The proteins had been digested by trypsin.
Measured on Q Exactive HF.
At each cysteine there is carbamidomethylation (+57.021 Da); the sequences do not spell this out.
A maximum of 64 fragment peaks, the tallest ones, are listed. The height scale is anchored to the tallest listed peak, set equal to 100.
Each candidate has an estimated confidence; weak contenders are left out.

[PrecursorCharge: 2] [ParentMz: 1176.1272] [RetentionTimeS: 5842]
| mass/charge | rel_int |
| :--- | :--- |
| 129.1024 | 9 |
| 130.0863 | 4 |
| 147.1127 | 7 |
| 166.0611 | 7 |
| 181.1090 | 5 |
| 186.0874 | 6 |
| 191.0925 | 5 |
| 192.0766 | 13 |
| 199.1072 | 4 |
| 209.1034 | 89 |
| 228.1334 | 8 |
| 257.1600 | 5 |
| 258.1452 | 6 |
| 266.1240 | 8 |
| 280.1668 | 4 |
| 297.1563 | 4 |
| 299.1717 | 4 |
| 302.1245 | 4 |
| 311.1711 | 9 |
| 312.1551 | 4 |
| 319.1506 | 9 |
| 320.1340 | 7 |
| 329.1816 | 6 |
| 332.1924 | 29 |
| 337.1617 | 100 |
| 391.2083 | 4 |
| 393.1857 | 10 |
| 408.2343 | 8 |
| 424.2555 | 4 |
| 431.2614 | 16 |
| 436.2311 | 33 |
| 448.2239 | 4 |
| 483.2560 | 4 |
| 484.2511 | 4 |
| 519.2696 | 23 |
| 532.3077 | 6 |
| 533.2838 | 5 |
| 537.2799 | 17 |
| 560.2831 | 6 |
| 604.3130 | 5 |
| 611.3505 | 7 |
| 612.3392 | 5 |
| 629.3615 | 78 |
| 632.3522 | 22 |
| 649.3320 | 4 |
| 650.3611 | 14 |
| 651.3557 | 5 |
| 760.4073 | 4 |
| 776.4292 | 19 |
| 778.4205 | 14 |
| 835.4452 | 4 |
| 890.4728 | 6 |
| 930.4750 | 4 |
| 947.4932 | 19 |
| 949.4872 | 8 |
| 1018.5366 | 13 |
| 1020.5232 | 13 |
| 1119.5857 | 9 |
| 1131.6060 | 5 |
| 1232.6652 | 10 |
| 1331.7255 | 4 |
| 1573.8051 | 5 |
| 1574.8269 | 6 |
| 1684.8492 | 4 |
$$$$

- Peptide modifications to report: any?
  Negative.

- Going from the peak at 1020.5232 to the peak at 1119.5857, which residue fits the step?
  Here the gap is 99.0625, a match for valine (V) with its residue mass of 99.0684.

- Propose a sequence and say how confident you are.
  - AHQVTLQGNAVTLAGNFPTVGQK (firm, 99%)

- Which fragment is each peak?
  129.1024 (y1-H2O) | 130.0863 (y1-NH3) | 147.1127 (y1) | 181.1090 (a2) | 186.0874 (int QG) | 191.0925 (b2-H2O) | 199.1072 (int PT) | 209.1034 (b2) | 228.1334 (int QV) | 257.1600 (y2-H2O) | 258.1452 (y2-NH3) | 266.1240 (int HQ) | 299.1717 (int LQG) | 311.1711 (int QVT-H2O) | 319.1506 (b3-H2O) | 320.1340 (b3-NH3) | 329.1816 (int QVT) | 332.1924 (y3) | 337.1617 (b3) | 408.2343 (a4) | 431.2614 (y4) | 436.2311 (b4) | 483.2560 (int PTVGQ) | 519.2696 (b5-H2O) | 532.3077 (y5) | 537.2799 (b5) | 611.3505 (y6-H2O) | 612.3392 (y6-NH3) | 629.3615 (y6) | 632.3522 (b6-H2O) | 650.3611 (b6) | 760.4073 (b7-H2O) | 776.4292 (y7) | 778.4205 (b7) | 835.4452 (b8) | 890.4728 (y8) | 930.4750 (y9-NH3) | 947.4932 (y9) | 949.4872 (b9) | 1018.5366 (y10) | 1020.5232 (b10) | 1119.5857 (b11) | 1131.6060 (y11) | 1232.6652 (y12) | 1331.7255 (y13)

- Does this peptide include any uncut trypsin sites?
  None were missed.

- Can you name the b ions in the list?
  b2, b3, b4, b5, b6, b7, b8, b9, b10 and b11.

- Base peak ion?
  For m/z 337.1617, the assignment is b3: the first 3 residues (AHQ), charge 1+.